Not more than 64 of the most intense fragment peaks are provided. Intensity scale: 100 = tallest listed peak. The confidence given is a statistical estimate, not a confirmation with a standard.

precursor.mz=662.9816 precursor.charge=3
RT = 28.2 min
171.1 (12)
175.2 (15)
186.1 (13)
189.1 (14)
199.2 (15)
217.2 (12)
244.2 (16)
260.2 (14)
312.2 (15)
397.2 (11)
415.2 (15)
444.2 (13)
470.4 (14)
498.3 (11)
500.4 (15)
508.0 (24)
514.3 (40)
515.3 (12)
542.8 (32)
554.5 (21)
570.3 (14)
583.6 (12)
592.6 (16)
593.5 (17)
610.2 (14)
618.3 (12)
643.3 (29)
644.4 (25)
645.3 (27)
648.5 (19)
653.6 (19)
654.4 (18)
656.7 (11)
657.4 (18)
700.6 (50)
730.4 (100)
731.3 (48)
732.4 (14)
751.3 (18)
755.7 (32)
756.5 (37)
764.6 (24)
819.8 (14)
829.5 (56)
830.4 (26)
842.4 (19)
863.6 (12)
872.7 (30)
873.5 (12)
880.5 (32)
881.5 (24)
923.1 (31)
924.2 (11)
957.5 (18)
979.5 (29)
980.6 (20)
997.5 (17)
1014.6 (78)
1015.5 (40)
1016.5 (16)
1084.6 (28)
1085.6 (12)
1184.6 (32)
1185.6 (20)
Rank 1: AATSEQSQGIGQVSEAMHR - 0.99
Modified residues: none; Formula: C79H131N27O31S; Monoisotopic mass: 1985.9225 Da; Error: +0.2 ppm; Intensity explained: 53%; Cleavages seen: 13 of 18; Order not shown by the fragments: S4-E5, S7-Q8, G9-I10, A16-M17
Interpreted peaks: 730.4 = y6, 1014.6 = y9, 829.5 = y7, 700.6 = y13²⁺, 731.3 = y6 isotope, 1015.5 = y9 isotope, 514.3 = y4, 1184.6 = y11, 923.1 = y17²⁺, 872.7 = y16²⁺, 643.3 = y5, 830.4 = y7 isotope, 764.6 = y14²⁺, 508.0 = y9²⁺, 1185.6 = y11 isotope, 842.4 = b9-H2O, 957.5 = y8, 997.5 = y9-NH3, 244.2 = b3, 175.2 = y1, 312.2 = y2, 415.2 = y7²⁺, 570.3 = b6-H2O, 515.3 = y4 isotope, 863.6 = y16-H2O²⁺

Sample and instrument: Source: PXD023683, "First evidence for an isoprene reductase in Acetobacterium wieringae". Recorded for this sample: organism: enrichment culture (Acetobacterium wieringae and Comamonas sp.); material: cells; medium: H2/bicarbonate minimal medium; treatment: no isoprene; time: 10 days. Cleaved with trypsin. Instrument: Orbitrap Fusion Lumos (fragmentation by HCD). Low-resolution MS/MS; allow 0.5 m/z on fragment masses.